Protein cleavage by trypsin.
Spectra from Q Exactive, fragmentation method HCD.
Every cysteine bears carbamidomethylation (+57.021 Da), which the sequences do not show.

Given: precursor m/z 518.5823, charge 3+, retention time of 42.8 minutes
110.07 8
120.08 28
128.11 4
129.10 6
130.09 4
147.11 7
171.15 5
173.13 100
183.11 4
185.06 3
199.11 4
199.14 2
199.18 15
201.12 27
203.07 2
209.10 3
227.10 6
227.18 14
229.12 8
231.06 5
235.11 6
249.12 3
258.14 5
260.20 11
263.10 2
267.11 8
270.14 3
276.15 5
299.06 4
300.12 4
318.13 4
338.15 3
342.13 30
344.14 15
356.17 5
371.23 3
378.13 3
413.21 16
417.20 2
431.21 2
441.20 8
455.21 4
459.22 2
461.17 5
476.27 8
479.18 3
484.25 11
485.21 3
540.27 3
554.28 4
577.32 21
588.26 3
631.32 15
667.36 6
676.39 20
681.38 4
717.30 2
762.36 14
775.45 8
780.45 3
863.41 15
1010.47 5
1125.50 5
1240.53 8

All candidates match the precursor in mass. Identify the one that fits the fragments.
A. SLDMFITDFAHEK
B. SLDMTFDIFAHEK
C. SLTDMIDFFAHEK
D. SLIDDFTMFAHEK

It's D: SLIDDFTMFAHEK.

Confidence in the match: 99%
Peak labels: {"imm H": 110.07, "imm F": 120.08, "y1-H2O": 129.10, "y1-NH3": 130.09, "y1": 147.11, "a2": 173.13, "b2-H2O": 183.11, "int. LI-CO": 199.18, "b2": 201.12, "int. DD-CO": 203.07, "int. AH": 209.10, "int. LI": 227.18, "int. ID": 229.12, "int. DD": 231.06, "int. DF-CO": 235.11, "int. FT": 249.12, "y2-H2O": 258.14, "int. DF": 263.10, "int. HE": 267.11, "y2": 276.15, "int. AHE": 338.15, "int. IDD": 344.14, "int. FAH": 356.17, "int. DDF": 378.13, "y3": 413.21, "int. DDFT": 479.18, "y4": 484.25, "int. FAHE": 485.21, "y5": 631.32, "y6": 762.36, "y7": 863.41, "y8": 1010.47, "y9": 1125.50, "y10": 1240.53}